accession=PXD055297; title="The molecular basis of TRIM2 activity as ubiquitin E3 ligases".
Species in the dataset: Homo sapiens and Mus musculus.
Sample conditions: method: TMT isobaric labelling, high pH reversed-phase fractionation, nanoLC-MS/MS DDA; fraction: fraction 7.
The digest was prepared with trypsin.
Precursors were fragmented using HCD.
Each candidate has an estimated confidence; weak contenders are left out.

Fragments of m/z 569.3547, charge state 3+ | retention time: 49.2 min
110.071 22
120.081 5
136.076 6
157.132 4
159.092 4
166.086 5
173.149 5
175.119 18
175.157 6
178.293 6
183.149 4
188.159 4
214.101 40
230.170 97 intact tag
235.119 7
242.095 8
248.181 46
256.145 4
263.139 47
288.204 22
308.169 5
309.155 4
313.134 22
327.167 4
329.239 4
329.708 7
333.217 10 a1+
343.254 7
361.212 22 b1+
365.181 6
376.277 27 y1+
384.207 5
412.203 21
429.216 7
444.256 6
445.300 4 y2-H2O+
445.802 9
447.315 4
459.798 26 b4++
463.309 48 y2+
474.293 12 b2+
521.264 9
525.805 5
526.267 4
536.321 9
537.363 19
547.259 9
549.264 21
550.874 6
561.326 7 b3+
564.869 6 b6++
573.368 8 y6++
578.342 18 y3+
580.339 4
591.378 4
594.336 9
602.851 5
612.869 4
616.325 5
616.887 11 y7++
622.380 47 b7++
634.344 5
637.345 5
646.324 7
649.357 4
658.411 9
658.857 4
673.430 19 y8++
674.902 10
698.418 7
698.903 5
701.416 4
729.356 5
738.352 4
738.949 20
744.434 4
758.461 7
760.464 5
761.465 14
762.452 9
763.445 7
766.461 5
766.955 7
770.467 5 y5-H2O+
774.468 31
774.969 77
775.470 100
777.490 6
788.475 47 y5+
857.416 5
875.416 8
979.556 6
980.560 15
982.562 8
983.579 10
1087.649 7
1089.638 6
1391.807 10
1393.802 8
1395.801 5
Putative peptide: [TMT6plex]-MISK[TMT6plex]PIDSK[TMT6plex]
Probability: 0.99
Elemental formula: C68[13C]12H139N14[15N]3O20S | Calculated monoisotopic mass: 1705.0417 Da | Matched intensity: 30% | Cleavages seen: 7 of 8 | Species: Mus musculus | Measured neutral mass: 1705.042 Da